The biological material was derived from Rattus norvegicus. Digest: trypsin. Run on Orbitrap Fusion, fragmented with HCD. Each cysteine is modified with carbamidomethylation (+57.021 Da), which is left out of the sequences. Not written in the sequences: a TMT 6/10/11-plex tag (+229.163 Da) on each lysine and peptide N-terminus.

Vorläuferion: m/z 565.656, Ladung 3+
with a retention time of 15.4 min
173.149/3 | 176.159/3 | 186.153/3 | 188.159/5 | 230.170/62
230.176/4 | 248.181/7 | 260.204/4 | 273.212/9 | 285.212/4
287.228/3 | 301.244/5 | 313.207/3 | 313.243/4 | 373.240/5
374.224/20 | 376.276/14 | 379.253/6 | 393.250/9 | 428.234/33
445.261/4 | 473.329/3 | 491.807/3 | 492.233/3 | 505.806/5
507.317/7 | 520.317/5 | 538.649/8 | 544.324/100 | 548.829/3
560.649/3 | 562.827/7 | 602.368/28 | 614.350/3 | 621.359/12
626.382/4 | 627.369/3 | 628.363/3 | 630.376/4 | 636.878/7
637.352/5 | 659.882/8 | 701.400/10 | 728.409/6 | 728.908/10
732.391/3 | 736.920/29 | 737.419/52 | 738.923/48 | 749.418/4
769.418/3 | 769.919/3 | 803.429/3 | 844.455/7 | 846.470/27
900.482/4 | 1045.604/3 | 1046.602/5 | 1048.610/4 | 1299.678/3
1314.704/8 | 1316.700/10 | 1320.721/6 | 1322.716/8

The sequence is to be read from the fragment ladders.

The precursor sits at m/z 565.656 with charge 3+, so the neutral mass is 1693.946 Da.

y series read C-terminus first; origin at water plus a proton (19.018):
y1 376.276: +357.258 = K(+229.16)
y2 507.317: +131.041 = M
y3 621.359: +114.042 = N
y4 749.418: +128.059 = Q
y5 846.470: +97.052 = P
Subtract the last y ion from the whole peptide (MH+): 848.48 = a gap, left open

Sequence with mass gaps: <848.48>PQNMK.

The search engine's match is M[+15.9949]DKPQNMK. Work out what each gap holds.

[+229.1629]-M[+15.9949]DK[+229.1629] weighs 848.483, for the gap of 848.48.
Peptide mass: 1693.946 Da (calculated).

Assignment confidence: confident
Assigned peaks: 230.170: cleaved tag | 376.276: y1 | 428.234: b2-CH4SO | 492.233: b2 | 507.317: y2 | 544.324: p-CH4SO 3+ | 602.368: y6 2+ | 621.359: y3 | 659.882: y7 2+ | 732.391: y4-NH3 | 749.418: y4 | 846.470: y5